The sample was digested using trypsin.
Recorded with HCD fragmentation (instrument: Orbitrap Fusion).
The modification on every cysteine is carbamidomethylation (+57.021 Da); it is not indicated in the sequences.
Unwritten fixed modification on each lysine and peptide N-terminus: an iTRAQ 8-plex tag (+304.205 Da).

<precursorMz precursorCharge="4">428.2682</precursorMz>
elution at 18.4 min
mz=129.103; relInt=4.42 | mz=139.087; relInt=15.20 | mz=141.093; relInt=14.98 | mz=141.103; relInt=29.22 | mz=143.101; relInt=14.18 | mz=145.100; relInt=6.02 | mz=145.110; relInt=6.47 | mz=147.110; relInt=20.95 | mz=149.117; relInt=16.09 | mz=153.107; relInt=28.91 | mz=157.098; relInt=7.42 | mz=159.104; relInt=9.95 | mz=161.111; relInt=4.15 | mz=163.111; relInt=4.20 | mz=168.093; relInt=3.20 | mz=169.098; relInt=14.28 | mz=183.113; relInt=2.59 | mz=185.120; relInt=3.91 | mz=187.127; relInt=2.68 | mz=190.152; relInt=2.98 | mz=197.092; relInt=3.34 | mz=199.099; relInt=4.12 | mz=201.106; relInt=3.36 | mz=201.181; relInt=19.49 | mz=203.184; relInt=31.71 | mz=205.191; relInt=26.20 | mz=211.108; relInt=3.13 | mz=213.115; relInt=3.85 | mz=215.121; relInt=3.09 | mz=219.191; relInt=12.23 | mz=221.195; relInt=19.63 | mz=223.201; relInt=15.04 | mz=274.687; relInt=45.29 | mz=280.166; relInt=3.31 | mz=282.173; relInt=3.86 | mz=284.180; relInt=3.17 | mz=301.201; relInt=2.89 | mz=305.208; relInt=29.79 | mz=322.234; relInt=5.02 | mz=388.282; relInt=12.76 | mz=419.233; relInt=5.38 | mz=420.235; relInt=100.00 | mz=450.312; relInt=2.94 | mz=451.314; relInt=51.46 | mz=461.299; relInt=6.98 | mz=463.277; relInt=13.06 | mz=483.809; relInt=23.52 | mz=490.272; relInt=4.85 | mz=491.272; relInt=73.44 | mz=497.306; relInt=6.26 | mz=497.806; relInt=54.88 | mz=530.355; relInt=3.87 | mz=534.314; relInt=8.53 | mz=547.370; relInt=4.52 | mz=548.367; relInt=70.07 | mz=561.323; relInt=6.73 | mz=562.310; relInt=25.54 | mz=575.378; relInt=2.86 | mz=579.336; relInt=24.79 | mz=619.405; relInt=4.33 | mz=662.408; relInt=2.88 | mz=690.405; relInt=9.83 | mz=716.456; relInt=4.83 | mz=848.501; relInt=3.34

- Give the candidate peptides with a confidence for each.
  DAAKPAPK [99%]

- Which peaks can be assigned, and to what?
  451.31 = y1, 548.37 = y2, 274.69 = y2^2+, 619.41 = y3, 716.46 = y4, 420.24 = b1, 491.27 = b2, 562.31 = b3, 497.81 = b4^2+, 530.36 = y2-H2O, 463.28 = a2, 534.31 = a3, 141.10 = int. PA-CO, 169.10 = int. PA, 575.38 = int. AAK, 305.21 = tag ion

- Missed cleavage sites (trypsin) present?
  It has none.

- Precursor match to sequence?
  Compared with the calculated m/z (428.2724), the error amounts to -9.7 ppm.

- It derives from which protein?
  Myosin-binding protein C, fast-type (MYBPC2, A0A5G2QJC1), residues 16 to 23 (not unique: other genes encoding it, 10).